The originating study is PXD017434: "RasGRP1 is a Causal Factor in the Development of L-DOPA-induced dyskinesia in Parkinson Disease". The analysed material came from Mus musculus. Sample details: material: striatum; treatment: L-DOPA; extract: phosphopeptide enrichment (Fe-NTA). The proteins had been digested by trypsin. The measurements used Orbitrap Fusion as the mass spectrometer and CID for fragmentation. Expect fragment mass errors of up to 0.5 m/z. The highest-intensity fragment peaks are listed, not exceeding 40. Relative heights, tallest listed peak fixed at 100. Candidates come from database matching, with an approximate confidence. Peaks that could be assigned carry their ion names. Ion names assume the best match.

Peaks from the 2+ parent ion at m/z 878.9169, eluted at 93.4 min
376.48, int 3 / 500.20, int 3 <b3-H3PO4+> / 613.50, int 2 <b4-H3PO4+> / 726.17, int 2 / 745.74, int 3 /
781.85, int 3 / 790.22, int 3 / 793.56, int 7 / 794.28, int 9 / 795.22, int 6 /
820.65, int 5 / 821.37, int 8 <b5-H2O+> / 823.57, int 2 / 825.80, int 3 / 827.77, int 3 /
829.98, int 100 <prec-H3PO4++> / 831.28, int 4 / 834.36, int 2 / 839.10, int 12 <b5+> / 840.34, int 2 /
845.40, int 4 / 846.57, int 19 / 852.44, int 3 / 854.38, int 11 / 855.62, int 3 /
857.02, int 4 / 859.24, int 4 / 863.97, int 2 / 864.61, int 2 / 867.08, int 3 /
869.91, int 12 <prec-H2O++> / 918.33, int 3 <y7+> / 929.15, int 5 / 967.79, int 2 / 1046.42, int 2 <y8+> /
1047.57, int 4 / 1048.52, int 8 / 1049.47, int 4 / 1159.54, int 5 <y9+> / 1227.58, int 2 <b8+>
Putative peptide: (tmt)-SNS(ph)IQQMEQLNR
Confidence in the match: 0.60
Could also be: (tmt)-S(ph)NSIQQMEQLNR, probability 0.30
The site of the modification is ambiguous.
Precursor neutral mass: 1755.819 Da